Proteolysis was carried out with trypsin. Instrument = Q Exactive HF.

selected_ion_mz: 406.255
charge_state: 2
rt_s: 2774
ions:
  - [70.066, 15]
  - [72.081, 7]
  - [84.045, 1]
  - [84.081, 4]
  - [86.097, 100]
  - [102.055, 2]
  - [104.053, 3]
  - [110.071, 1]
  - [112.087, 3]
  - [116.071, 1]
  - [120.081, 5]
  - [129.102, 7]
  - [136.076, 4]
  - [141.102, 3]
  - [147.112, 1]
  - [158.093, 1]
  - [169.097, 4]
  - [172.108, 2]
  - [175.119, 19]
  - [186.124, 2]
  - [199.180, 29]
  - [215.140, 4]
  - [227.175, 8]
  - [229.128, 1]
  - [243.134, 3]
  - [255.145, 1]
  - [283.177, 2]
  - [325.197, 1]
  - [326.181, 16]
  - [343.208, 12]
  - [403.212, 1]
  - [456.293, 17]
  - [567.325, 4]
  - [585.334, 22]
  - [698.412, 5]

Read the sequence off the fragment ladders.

For precursor m/z 406.255 and charge 2+: neutral mass 810.495 Da.

y-ion ladder, read starting at the C-terminus, from H2O plus a proton (19.018):
y1 175.119: +156.101 = R
y3 343.208: +168.089 = tentatively A + P, order unknown
y4 456.293: +113.085 = L/I
y5 585.334: +129.041 = E
y6 698.412: +113.078 = L/I
What is left from the last y ion to MH+: 113.09 = L/I

What the steps support is LLEL[gap 168.089]R; they leave the rest open. Any L could be I.

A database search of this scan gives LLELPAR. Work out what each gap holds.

168.089 Da is PA, whose residues add up to 168.090.
The peptide's calculated mass is 810.496 Da.

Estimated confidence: secure, 99%
Ion assignments:
imm L/I: 86.10
a2: 199.18
y5: 585.33
y1: 175.12
y4: 456.29
y3-NH3: 326.18
imm P: 70.07
y3: 343.21
b2: 227.18
y6: 698.41
int PA: 169.10
int LE-CO: 215.14
y5-H2O: 567.33
int LE: 243.13
int PA-CO: 141.10
imm R-NH3: 112.09
imm E: 102.06
y1-NH3: 158.09
y3-H2O: 325.20
y2-NH3: 229.13
imm E-H2O: 84.05